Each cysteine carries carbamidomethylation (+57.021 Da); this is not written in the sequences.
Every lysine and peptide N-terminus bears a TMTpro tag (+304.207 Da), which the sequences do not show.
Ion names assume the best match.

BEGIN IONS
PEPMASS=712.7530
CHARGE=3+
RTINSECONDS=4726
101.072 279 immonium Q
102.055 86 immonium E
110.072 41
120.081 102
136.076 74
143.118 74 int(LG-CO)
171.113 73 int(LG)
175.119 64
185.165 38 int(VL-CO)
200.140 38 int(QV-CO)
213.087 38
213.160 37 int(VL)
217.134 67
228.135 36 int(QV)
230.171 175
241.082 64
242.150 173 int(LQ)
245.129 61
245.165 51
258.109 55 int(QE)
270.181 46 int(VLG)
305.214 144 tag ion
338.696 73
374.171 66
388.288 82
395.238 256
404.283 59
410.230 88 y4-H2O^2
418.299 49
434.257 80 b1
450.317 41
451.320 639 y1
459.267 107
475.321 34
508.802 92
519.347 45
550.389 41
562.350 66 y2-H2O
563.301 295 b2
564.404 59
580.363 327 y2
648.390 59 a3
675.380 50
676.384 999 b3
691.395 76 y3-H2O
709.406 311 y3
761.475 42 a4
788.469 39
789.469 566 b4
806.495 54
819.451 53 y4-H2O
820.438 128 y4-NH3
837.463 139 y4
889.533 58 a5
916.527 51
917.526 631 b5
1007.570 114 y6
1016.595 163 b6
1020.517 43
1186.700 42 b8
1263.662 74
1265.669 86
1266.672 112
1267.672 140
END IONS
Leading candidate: EELLQVLGLQEEK (prob. 99%)
Modified residues: only the fixed ones
Molecular formula: C83[13C]14H164N18[15N]4O30
Monoisotopic mass: 2135.2335 Da
Error: +1.7 ppm
Share of listed intensity explained: 71%
Backbone bonds with an ion: 12 of 12
Precursor neutral mass: 2135.237 Da
Order not shown by the fragments: none

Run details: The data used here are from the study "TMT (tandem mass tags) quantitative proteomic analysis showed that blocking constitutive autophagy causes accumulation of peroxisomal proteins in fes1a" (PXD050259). The sample material stems from Arabidopsis thaliana. Proteins were proteolysed with trypsin. MS instrument: Q Exactive HF | fragmentation: HCD.